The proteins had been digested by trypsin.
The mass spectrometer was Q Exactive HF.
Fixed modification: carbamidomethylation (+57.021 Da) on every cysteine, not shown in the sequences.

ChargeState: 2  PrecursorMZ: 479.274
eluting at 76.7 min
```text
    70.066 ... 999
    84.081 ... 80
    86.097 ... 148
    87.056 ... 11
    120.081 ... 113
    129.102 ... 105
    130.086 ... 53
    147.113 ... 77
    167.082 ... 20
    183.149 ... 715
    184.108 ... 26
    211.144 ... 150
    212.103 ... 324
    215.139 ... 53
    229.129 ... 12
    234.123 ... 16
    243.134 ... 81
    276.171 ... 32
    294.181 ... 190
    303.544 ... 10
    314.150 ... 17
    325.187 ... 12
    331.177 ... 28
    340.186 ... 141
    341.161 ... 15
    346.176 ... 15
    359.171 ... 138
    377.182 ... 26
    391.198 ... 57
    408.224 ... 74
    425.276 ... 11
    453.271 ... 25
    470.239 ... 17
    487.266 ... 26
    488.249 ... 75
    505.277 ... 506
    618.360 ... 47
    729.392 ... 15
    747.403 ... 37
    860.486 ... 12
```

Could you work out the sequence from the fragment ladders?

From precursor m/z 479.274 and charge 2+, the neutral mass comes to 956.533 Da.

y series, reading in from the C-terminus, initial value water plus a proton (19.018):
y1 147.113: +128.095 = K
y2 294.181: +147.068 = F
y3 408.224: +114.043 = N
y4 505.277: +97.053 = P
y5 618.360: +113.083 = L/I
y6 747.403: +129.043 = E
y7 860.486: +113.083 = L/I
Beyond the last y ion, up to the whole peptide (MH+): 97.05 = P

For the b series, read from the N-terminus and start from a proton (1.007):
b2 211.144: +210.137 = tentatively L/I + P, order unknown
b3 340.186: +129.042 = E
b4 453.271: +113.085 = L/I

The peptide assignment is PIEIPNFK, for which the calculated mass is 956.533 Da. Telling L from I takes more than these masses.

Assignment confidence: 99%
Annotation:
147.113,y1
294.181,y2
408.224,y3
505.277,y4
618.360,y5
747.403,y6
860.486,y7
211.144,b2
340.186,b3
453.271,b4
129.102,y1-H2O
130.086,y1-NH3
276.171,y2-H2O
391.198,y3-NH3
487.266,y4-H2O
488.249,y4-NH3
729.392,y6-H2O
183.149,a2
425.276,a4
184.108,PN-CO internal
212.103,PN internal
215.139,IE-CO internal
243.134,IE internal
325.187,IPN internal
359.171,PNF internal
70.066,immonium P
84.081,immonium K-NH3
86.097,immonium L/I
87.056,immonium N
120.081,immonium F